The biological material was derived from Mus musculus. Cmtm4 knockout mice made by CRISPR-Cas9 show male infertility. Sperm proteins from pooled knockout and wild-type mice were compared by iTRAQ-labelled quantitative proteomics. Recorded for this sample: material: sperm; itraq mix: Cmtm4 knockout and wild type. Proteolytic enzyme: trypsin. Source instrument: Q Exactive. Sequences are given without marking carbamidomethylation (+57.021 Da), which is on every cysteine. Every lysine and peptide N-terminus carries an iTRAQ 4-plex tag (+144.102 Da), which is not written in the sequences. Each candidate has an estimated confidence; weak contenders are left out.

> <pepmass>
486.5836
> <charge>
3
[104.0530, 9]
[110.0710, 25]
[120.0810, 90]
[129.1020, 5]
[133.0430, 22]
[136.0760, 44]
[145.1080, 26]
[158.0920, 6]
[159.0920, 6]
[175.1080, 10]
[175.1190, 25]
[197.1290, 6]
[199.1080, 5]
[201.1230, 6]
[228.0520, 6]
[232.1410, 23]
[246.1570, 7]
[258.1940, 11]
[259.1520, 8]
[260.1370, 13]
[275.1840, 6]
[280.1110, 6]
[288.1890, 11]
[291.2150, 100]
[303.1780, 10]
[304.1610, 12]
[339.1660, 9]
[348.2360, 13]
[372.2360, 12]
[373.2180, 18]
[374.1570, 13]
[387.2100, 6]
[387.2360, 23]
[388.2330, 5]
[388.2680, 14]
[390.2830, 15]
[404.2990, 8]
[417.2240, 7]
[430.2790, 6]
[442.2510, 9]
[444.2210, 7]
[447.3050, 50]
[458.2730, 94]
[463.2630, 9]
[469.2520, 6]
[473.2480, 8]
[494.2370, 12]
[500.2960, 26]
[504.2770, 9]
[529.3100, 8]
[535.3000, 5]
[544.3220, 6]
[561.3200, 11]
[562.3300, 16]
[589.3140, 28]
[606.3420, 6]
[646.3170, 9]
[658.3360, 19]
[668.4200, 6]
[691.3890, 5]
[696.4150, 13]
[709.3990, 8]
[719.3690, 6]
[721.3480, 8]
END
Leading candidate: LEAMCFDGVK
Confidence: almost certain, 99%
Other possibilities: nothing close
Formula: C58[13C]6H104N14[15N]2O18S2
Precursor mass error: -0.6 ppm
Cleavages seen: 9 of 9
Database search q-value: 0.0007
Observed mass: 1456.729 Da
Assigned peaks:
m/z 104.0530: immonium M
m/z 120.0810: immonium F
m/z 133.0430: immonium C(cam)
m/z 145.1080: tag ion
m/z 258.1940: b1
m/z 291.2150: y1
m/z 387.2360: b2
m/z 390.2830: y2
m/z 430.2790: a3
m/z 447.3050: y3
m/z 458.2730: b3
m/z 544.3220: y4-18
m/z 561.3200: a4
m/z 562.3300: y4
m/z 589.3140: b4
m/z 691.3890: y5-18
m/z 709.3990: y5